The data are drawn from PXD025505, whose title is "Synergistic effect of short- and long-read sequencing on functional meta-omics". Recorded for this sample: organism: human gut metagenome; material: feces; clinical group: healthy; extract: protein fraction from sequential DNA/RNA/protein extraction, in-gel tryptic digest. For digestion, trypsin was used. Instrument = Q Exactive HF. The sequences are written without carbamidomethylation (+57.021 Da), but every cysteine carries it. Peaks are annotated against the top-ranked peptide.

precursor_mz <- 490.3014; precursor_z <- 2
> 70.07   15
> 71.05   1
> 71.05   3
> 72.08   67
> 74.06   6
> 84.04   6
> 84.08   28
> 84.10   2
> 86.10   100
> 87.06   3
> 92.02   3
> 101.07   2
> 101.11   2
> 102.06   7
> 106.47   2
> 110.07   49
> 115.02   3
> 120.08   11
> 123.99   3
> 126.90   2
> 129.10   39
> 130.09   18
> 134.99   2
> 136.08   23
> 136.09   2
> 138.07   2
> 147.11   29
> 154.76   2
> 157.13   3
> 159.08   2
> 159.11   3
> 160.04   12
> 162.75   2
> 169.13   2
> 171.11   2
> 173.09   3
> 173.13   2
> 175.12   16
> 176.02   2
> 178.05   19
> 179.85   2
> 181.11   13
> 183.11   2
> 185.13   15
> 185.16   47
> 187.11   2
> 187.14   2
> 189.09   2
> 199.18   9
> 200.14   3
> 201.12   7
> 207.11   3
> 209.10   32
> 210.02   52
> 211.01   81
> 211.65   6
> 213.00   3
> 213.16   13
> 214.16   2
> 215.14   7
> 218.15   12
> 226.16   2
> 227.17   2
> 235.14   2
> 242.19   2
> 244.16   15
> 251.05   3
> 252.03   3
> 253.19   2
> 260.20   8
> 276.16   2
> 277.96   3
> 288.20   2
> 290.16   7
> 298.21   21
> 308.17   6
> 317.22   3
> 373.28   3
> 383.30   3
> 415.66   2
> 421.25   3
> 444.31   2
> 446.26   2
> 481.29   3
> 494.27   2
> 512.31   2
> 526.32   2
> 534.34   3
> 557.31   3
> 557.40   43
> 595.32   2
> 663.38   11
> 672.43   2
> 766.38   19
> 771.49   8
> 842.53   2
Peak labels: L/I immonium 86.10 | V immonium 72.08 | H immonium 110.07 | y1-H2O 129.10 | b2 209.10 | y1 147.11 | K-NH3 immonium 84.08 | y1-NH3 130.09 | a2 181.11 | y2 218.15 | b6 663.38 | y7 771.49 | b3-H2O 290.16 | E immonium 102.06 | y2-NH3 201.12 | E-H2O immonium 84.04 | b3 308.17 | b5 534.34 | y2-H2O 200.14 | b4 421.25 | prec-H2O++ 481.29 | y3 317.22 | K immonium 101.11 | y8 842.53 | y6 672.43 | y4 446.26
Sequence: HAVLLEVAK
Posterior probability: 0.99
Alternatives: none
Chemical formula: C45H78N12O12
Explained intensity: 46%
Backbone bonds with an ion: 8 of 8
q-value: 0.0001
Observed mass: 978.588 Da